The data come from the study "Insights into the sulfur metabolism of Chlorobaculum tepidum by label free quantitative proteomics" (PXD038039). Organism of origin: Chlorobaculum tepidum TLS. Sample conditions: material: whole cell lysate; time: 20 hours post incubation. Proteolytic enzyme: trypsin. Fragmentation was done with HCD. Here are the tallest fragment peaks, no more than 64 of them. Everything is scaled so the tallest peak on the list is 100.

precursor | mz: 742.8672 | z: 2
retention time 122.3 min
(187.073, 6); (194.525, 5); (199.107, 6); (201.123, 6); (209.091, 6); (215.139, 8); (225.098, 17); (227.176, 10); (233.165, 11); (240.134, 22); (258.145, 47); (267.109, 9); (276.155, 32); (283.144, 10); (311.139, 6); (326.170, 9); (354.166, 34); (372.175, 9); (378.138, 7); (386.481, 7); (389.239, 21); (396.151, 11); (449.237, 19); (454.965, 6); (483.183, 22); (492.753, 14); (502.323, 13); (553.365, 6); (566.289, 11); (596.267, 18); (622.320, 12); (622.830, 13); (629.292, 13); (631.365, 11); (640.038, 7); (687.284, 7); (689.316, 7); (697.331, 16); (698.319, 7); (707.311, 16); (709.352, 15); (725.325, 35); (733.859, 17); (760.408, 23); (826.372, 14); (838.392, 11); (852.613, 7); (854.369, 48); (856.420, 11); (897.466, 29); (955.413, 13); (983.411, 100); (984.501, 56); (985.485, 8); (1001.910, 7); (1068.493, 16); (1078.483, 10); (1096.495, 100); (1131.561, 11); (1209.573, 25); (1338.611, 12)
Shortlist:
1. (pyro)-QELFSHEELLEK, probability 99%
Mods: cyclisation to pyroglutamate on the N-terminus | Elemental formula: C67H101N15O23 | Theoretical neutral mass: 1483.7195 Da | Error: +0.3 ppm | Matched intensity: 78% | Bonds covered: 10 of 11 | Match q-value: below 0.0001 | Taxon: Chlorobaculum tepidum | Observed mass: 1483.720 Da | Order taken from the database: Q1-E2
Peak labels: y2 (276.155); y3 (389.239); y4 (502.323); y5 (631.365); y6 (760.408); y7 (897.466); y7(2+) (449.237); y8 (984.501); y8(2+) (492.753); y9 (1131.561); y9(2+) (566.289); y10(2+) (622.830); b3 (354.166); b6 (725.325); b7 (854.369); b8 (983.411); b9 (1096.495); b10 (1209.573); b11 (1338.611); y2-18 (258.145); b6-18 (707.311); b9-18 (1078.483); a3 (326.170); a6 (697.331); a7 (826.372); a8 (955.413); a9 (1068.493); prec-18(2+) (733.859); SH internal (225.098); LL internal (227.176); HE internal (267.109); EEL internal (372.175); HEE-18 internal (378.138); HEE internal (396.151); SHEE internal (483.183)